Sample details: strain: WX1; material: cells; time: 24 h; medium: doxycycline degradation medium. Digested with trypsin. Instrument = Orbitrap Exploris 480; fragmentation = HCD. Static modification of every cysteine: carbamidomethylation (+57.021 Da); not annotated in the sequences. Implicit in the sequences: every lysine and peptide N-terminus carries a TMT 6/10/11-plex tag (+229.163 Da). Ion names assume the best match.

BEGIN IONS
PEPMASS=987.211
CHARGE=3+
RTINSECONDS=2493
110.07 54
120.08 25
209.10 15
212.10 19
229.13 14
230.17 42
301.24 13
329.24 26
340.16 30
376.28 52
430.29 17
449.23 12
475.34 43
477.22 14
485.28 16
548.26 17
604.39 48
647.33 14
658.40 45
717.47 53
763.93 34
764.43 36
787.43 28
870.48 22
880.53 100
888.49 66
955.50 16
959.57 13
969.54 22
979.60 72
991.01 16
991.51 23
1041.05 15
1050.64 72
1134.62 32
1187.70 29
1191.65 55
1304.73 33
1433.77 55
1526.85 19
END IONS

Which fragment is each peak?
y1+ at 376.28; y2+ at 475.34; y3+ at 604.39; y4+ at 717.47; y5+ at 880.53; y6+ at 979.60; y7+ at 1050.64; y8+ at 1187.70; y11+ at 1526.85; y11++ at 763.93; b1+ at 329.24; b2+ at 430.29; b4+ at 658.40; b5+ at 787.43; b6+ at 888.49; b8+ at 1134.62; b9+ at 1191.65; b10+ at 1304.73; b11+ at 1433.77; b15++ at 955.50; b16++ at 991.01; b6-H2O+ at 870.48; b7-H2O+ at 969.54; a1+ at 301.24; int HA at 209.10; int PN at 212.10; int PNQ at 340.16; int PNQH at 477.22; int PNQHA at 548.26; int PNQHAV at 647.33; H immonium at 110.07; F immonium at 120.08; whole tag at 230.17; y11++ M+1 at 764.43; b16++ M+1 at 991.51

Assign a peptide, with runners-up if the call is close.
  VTLDETVFGIEPNQHAVYLEVK [very strong, 99%]

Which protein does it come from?
Large ribosomal subunit protein uL4 (rplD, A0A1Z3W7D2, Chryseobacterium indologenes), residues 17 to 38 (shared; other genes: 1).